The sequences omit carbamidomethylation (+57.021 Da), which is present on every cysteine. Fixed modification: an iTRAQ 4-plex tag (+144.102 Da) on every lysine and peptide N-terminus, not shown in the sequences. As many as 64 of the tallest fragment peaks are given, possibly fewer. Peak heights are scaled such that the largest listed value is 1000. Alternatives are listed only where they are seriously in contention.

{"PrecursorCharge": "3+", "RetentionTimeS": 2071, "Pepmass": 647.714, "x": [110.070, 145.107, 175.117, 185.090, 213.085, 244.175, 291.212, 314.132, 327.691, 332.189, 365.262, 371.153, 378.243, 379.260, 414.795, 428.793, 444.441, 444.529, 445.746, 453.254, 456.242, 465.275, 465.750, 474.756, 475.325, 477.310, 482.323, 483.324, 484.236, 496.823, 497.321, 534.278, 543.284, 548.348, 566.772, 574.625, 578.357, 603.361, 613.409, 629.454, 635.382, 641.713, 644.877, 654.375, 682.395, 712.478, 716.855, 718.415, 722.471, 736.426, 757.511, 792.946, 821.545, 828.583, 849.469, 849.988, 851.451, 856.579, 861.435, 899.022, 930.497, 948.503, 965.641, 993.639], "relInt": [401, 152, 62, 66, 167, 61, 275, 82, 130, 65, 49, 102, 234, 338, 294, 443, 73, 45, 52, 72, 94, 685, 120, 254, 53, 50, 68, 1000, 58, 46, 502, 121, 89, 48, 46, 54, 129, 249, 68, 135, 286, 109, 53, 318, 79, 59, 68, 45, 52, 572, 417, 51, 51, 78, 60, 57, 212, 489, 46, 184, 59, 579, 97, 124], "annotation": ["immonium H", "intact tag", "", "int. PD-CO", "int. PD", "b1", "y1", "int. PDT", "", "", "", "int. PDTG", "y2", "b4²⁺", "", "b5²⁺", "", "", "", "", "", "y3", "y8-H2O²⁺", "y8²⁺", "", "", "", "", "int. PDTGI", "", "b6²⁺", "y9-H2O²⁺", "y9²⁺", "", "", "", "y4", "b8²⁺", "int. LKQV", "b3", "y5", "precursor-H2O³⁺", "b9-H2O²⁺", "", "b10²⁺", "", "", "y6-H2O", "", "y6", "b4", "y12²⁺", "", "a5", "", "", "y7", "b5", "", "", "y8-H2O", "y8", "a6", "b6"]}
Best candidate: VLKQVHPDTGISSK (0.99)
Formula: C78[13C]9H149N22[15N]3O24
Intensity explained: 71%
Bonds covered: 13 of 13
Observed mass: 1940.120 Da

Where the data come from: The sample analysed here came from Homo sapiens. Conditions of this sample: strain: HCT116; material: cells; health: colorectal cancer; itraq mix: metastatic clone (116, 117) vs non-metastatic parent clone (114, 115). Digestion of the proteins employed trypsin. Measured on LTQ Orbitrap Velos.